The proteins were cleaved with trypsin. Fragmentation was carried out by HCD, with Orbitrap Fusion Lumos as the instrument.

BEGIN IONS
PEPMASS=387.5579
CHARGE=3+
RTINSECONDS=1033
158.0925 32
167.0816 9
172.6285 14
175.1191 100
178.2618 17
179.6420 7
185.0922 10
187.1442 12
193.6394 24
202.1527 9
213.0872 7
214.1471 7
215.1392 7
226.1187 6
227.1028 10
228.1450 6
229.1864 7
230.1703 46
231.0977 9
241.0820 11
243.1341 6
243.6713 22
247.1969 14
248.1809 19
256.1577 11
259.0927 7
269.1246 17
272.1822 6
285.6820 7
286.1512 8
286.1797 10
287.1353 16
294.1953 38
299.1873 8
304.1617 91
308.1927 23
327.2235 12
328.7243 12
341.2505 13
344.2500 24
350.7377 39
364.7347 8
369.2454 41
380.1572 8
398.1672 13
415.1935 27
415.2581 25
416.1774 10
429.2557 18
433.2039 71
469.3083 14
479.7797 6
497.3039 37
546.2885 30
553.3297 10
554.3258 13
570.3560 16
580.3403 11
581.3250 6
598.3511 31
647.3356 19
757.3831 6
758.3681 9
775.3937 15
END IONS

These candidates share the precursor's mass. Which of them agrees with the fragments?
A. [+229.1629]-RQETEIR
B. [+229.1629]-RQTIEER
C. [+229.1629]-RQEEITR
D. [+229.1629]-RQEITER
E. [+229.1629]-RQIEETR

B, sequence [+229.1629]-RQTIEER.

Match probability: 0.99
Fragment annotation: y1-NH3 at 158.09; y1 at 175.12; internal-TI-CO at 187.14; b1 2+ at 193.64; internal-TI at 215.14; whole tag at 230.17; internal-EE-CO at 231.10; internal-EE-H2O at 241.08; internal-IE at 243.13; internal-EE at 259.09; y2-H2O at 286.15; y2-NH3 at 287.14; b3-H2O 2+ at 299.19; y2 at 304.16; b3 2+ at 308.19; b4 2+ at 364.73; y3-H2O at 415.19; y3-NH3 at 416.18; b5 2+ at 429.26; y3 at 433.20; b2-NH3 at 497.30; y4 at 546.29; b3-NH3 at 598.35; y5 at 647.34; y6-H2O at 757.38; y6-NH3 at 758.37; y6 at 775.39